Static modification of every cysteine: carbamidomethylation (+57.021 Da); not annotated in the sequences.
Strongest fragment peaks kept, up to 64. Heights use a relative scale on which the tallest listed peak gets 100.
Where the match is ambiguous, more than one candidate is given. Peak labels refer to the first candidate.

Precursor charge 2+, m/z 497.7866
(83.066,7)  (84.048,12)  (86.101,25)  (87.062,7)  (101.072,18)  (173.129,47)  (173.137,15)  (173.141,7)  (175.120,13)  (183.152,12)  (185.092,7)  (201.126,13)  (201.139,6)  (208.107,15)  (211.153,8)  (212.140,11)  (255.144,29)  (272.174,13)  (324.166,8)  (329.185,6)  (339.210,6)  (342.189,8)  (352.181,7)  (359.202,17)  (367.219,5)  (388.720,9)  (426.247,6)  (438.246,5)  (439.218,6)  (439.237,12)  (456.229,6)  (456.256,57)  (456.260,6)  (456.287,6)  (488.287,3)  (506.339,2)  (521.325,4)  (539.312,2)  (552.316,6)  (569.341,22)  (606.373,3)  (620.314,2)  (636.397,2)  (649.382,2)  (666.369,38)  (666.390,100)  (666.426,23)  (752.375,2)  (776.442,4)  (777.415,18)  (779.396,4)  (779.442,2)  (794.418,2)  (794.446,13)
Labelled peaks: 101.072 [Q immonium]; 173.129 [a2]; 175.120 [y1]; 185.092 [internal-PS]; 201.126 [b2]; 255.144 [y2-NH3]; 272.174 [y2]; 329.185 [b3]; 359.202 [y3]; 388.720 [y7-H2O 2+]; 438.246 [y4-H2O]; 439.237 [y4-NH3]; 456.256 [y4]; 539.312 [b5]; 552.316 [y5-NH3]; 569.341 [y5]; 666.390 [y6]; 776.442 [y7-H2O]; 777.415 [y7-NH3]; 794.446 [y7]
Match: SIQPLPSPR
Est. probability: 99%
Modifications: none | Formula: C44H75N13O13 | Calculated mass: 993.5607 Da | Mass error: -2.1 ppm | Share of listed intensity explained: 60% | Bonds covered: 7 of 8 | Stretches of unproven order: S1-I2

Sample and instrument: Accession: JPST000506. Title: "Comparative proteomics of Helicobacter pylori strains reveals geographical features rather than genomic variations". Experimental condition: organism: Helicobacter pylori. Cleaved with trypsin.